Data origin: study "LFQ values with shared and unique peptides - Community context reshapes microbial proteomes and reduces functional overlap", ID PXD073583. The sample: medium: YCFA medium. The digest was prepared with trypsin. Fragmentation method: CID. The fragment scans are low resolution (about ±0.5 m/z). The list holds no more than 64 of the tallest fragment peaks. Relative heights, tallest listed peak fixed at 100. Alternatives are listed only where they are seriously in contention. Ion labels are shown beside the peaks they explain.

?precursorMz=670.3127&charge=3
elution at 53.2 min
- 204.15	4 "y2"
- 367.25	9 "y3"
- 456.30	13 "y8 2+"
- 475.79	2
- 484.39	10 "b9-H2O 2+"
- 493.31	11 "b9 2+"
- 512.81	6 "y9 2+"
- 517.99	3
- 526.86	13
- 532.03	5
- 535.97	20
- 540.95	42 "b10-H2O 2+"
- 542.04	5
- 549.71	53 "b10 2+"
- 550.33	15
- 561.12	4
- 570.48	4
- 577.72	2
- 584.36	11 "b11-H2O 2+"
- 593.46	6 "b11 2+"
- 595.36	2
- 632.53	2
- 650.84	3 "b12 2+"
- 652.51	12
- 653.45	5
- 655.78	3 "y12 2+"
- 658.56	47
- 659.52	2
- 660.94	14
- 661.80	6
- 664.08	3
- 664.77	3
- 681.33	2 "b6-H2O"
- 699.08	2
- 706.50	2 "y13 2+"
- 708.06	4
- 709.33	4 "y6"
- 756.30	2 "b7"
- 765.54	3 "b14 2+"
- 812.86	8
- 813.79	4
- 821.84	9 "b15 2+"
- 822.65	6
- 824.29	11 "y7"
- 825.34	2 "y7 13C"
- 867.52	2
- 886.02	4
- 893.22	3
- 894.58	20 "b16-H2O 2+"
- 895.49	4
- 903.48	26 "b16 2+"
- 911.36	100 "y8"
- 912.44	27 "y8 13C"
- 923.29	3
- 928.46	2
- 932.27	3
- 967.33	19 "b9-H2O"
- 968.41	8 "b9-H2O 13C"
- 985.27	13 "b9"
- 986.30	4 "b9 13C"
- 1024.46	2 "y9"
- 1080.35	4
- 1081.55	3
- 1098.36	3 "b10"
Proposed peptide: EFAHLTGNDISDNDLYGK, almost certain, 99%
Intensity explained: 66%
Cleavages seen: 10 of 17
Protein: Sugar (Pentulose or hexulose) kinase (SAMN02745229_00879, A0A1M5V5E9)
Protein's organism: Butyrivibrio fibrisolvens
Precursor neutral mass: 2007.916 Da
Order not shown by the fragments: E1-L5, N8-D9, N13-D14, G17-K18